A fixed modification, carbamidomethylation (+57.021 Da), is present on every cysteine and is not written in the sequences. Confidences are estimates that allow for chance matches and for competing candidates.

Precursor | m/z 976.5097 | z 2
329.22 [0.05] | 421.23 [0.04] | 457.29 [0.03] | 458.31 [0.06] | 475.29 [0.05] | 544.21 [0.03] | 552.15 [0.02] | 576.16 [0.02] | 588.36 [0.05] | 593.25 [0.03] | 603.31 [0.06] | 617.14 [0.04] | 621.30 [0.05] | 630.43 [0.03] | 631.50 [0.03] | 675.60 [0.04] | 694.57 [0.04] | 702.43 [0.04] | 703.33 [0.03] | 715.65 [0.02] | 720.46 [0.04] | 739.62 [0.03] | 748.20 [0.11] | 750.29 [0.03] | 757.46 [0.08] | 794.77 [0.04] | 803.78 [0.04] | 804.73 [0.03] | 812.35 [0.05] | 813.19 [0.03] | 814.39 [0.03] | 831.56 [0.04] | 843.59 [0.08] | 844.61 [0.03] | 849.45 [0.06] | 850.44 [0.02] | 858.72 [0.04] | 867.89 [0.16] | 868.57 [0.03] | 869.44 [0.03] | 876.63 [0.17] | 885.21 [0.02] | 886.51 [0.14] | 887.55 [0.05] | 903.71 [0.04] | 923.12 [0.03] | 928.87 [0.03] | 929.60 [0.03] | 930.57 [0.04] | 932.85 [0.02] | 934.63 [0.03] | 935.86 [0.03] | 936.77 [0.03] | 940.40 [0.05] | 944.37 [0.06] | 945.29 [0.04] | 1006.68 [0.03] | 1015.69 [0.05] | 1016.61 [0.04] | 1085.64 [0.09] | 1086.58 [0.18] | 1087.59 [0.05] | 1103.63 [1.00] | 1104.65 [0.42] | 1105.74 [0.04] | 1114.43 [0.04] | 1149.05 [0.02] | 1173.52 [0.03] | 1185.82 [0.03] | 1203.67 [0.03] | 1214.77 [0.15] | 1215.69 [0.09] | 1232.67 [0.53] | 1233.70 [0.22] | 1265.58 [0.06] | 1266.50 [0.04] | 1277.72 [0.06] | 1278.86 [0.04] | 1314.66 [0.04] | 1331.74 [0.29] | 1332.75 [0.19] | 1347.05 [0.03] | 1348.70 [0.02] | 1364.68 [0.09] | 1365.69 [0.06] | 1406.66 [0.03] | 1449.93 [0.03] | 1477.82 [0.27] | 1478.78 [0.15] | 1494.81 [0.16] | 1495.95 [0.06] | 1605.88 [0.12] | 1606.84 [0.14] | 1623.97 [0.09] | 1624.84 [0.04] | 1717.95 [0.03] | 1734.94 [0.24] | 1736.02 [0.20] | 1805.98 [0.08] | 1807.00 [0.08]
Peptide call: SLQEYVEPYRVLQEAK (0.99)
Modified residues: none
Calculated mass: 1951.0051 Da
Bond coverage: 14 of 15
Source protein: Acrosin (ACR, A0A1D5NYZ9)
Measured neutral mass: 1951.005 Da
Order not shown by the fragments: S1-L2
Annotation: 475.29: y4; 588.36: y5; 843.59: y7; 1006.68: y8; 1103.63: y9; 1232.67: y10; 1331.74: y11; 1494.81: y12; 748.20: y12^2; 1623.97: y13; 876.63: y14^2; 621.30: b5; 720.46: b6; 849.45: b7; 1265.58: b10; 1364.68: b11; 1477.82: b12; 1605.88: b13; 1734.94: b14; 1805.98: b15; 457.29: y4-18; 1085.64: y9-18; 1086.58: y9-17; 1214.77: y10-18; 1314.66: y11-17; 1606.84: y13-17; 603.31: b5-18; 702.43: b6-18; 831.56: b7-18; 1717.95: b14-17; 593.25: a5; 844.61: y7 iso1; 850.44: b7 iso1; 1087.59: y9-17 iso1; 1104.65: y9 iso1; 1233.70: y10 iso1; 1266.50: b10 iso1; 1332.75: y11 iso1; 1365.69: b11 iso1; 1478.78: b12 iso1; 1495.95: y12 iso1; 1624.84: y13 iso1; 1736.02: b14 iso1; 1807.00: b15 iso1

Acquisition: Sample species: Gallus gallus. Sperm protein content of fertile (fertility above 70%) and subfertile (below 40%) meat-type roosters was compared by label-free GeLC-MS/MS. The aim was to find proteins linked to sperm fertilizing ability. Recorded for this sample: material: spermatozoa. Digestion of the proteins employed trypsin. Measurements were performed with LTQ Orbitrap Velos as the instrument. Fragment m/z values are accurate only to about 0.5.